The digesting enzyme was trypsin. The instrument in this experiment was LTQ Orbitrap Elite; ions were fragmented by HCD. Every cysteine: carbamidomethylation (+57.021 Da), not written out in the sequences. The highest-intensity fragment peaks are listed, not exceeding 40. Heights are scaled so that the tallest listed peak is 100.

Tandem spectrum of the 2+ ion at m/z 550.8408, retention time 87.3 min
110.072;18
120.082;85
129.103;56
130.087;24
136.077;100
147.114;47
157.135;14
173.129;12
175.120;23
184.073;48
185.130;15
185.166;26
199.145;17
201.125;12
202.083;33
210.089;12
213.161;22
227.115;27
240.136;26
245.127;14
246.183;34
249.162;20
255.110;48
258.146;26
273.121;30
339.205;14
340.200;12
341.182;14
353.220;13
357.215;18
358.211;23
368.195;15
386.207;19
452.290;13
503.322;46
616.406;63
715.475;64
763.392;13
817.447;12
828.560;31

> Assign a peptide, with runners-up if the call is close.
GGSALVLGSIVK
How sure: confident

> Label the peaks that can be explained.
y1-H2O (129.103); y1-NH3 (130.087); y1 (147.114); int(AL-CO) (157.135); int(SI-CO) (173.129); b3-H2O (184.073); int(AL) (185.130); int(LV-CO) (185.166); int(SI) (201.125); b3 (202.083); int(LV) (213.161); int(LGS-H2O) (240.136); a4 (245.127); y2 (246.183); b4-H2O (255.110); int(LGS) (258.146); b4 (273.121); int(VLGS) (357.215); a5 (358.211); b5-H2O (368.195); b5 (386.207); y5 (503.322); y6 (616.406); y7 (715.475); y8 (828.560)

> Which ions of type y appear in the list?
y1, y2, y5, y6, y7 and y8.

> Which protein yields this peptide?
Mitochondrial thiamine pyrophosphate carrier 1 (CAALFM_C107820WA, Q5A7A9), residues 70 to 81.